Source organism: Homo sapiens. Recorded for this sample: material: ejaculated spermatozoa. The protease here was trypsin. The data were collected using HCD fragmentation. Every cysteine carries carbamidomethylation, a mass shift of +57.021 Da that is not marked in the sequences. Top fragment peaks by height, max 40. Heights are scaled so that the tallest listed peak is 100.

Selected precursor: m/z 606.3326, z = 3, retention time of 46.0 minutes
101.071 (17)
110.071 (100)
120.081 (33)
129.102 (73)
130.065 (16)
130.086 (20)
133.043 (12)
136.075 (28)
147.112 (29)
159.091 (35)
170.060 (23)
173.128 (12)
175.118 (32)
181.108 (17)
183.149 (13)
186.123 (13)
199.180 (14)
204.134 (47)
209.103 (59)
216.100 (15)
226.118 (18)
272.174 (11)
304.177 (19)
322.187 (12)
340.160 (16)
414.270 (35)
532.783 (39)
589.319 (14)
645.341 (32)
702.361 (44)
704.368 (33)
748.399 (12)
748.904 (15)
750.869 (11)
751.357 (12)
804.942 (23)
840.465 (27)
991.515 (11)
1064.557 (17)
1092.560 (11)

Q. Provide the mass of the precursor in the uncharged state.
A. Applying (m/z − 1.00728) × 3 yields 1815.976 Da.

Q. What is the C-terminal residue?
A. K, that is, lysine.

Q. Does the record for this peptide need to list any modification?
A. Nope.

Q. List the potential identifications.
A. HALPRPTGSFPQNPLGK - firm

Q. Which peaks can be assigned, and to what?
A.
ion	m/z
imm Q	101.07
imm H	110.07
imm F	120.08
y1-H2O+	129.10
y1-NH3+	130.09
y1+	147.11
a2+	181.11
y2-H2O+	186.12
y2+	204.13
b2+	209.10
int PQ	226.12
b3-H2O+	304.18
b3+	322.19
int PQN	340.16
y4+	414.27
b10++	532.78
b12++	645.34
b13++	702.36
y14++	748.40
y14++ iso1	748.90
y15++	804.94
y16++	840.47
b10+	1064.56

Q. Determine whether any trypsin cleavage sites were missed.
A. None present.

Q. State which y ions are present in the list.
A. y1, y2, y4, y14, y15 and y16.

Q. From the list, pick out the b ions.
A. b2, b3, b10, b12 and b13.

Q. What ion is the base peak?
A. That's imm H at m/z 110.071, in other words the immonium ion of histidine.